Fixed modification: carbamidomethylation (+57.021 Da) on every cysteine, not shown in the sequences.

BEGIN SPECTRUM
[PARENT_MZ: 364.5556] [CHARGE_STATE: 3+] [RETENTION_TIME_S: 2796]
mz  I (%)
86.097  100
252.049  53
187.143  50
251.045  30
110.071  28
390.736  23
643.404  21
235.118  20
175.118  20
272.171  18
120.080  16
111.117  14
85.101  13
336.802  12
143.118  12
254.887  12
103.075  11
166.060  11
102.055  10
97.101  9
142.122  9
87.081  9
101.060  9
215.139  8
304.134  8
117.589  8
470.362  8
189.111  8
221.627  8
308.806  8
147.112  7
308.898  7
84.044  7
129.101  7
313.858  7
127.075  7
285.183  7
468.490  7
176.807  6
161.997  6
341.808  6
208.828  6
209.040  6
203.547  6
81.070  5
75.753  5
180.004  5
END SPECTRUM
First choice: TIPHLEIIR
P(correct): 95%
Close rivals: nothing close
Molecular formula: C50H86N14O13; Monoisotopic mass: 1090.6499 Da; Cleavages seen: 4 of 8; From protein: L-lysine 2,3-aminomutase (kamA, A0A0K2GHN2); Protein's organism: Nitrospira moscoviensis; Measured neutral mass: 1090.645 Da
Annotation:
ion	m/z
E-H2O immonium	84.04
L/I immonium	86.10
E immonium	102.06
H immonium	110.07
y1	175.12
a2	187.14
b2	215.14
y6++	390.74
y5	643.40

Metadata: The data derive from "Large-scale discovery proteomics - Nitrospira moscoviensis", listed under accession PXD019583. Sample from Nitrospira moscoviensis. Enzyme used for proteolysis: trypsin. Note that the instrument was Q Exactive.